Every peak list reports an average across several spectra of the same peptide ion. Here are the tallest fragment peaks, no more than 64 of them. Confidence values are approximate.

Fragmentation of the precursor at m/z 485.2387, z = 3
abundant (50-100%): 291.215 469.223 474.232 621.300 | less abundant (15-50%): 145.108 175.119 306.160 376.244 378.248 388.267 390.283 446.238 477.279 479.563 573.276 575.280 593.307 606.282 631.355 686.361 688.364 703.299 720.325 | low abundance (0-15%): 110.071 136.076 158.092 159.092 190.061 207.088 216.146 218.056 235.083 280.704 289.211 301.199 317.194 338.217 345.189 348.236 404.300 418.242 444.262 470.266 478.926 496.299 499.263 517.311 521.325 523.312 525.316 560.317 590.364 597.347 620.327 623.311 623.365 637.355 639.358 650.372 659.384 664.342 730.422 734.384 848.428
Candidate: (itraq4)-AEEFINHYMR, 0.99
Elemental formula: C62[13C]3H96N17[15N]O18S | Share of listed intensity explained: 50% | Residues whose order the peaks leave open: none
Peak identities: immonium H = 110.07 | immonium Y = 136.08 | intact tag = 145.11 | y1-NH3+ = 158.09 | y1+ = 175.12 | b1+ = 216.15 | y2+ = 306.16 | a2+ = 317.19 | b2+ = 345.19 | a3+ = 446.24 | y3+ = 469.22 | b3+ = 474.23 | parent-NH3+++ = 479.56 | a4+ = 593.31 | y4+ = 606.28 | b4+ = 621.30 | y5-NH3+ = 703.30 | y5+ = 720.33 | b5+ = 734.38 | b6+ = 848.43

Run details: Material from Plasmodium falciparum was analysed. The fragmentation method was HCD.